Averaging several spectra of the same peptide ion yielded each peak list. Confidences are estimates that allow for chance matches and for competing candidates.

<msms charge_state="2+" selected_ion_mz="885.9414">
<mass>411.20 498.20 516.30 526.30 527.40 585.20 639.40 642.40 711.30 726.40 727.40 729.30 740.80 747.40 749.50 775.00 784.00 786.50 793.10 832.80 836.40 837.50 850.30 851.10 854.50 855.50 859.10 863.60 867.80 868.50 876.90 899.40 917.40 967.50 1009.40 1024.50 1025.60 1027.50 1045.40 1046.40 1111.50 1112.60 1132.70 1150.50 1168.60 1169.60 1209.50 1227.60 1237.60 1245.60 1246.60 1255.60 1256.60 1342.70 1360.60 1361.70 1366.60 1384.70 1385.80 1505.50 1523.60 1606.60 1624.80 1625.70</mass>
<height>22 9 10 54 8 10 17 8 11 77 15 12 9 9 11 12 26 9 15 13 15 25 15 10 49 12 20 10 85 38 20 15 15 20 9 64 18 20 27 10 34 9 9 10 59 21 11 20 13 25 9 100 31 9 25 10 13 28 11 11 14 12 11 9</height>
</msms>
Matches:
1) VSSLESGSGLQSLDYTK (secure, 99%)
Modified residues: none
Calculated mass: 1769.8683 Da
Intensity explained: 73%
Cleavages seen: 15 of 16
Residues the ladder does not order: V1-S2
What each peak is:
411.20,y3
498.20,b5-H2O
516.30,b5
526.30,y4
527.40,y4 13C
639.40,y5
726.40,y6
727.40,y6 13C
729.30,b8-H2O
747.40,b8
749.50,y14++
793.10,y15++
836.40,y7-H2O or y16++
854.50,y7
855.50,y7 13C
876.90,precursor-H2O++
899.40,b10-H2O
917.40,b10
967.50,y8
1024.50,y9
1025.60,y9 13C
1027.50,b11-H2O
1045.40,b11
1046.40,b11 13C
1111.50,y10
1112.60,y10 13C
1168.60,y11
1169.60,y11 13C
1227.60,b13-H2O
1237.60,y12-H2O
1245.60,b13
1246.60,b13 13C
1255.60,y12
1256.60,y12 13C
1342.70,b14-H2O
1360.60,b14
1361.70,b14 13C
1366.60,y13-H2O
1384.70,y13
1385.80,y13 13C
1523.60,b15
1624.80,b16
1625.70,b16 13C

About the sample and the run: Taxon: Schizosaccharomyces pombe. Precursors were fragmented using CID. Low-resolution MS/MS; allow 0.5 m/z on fragment masses.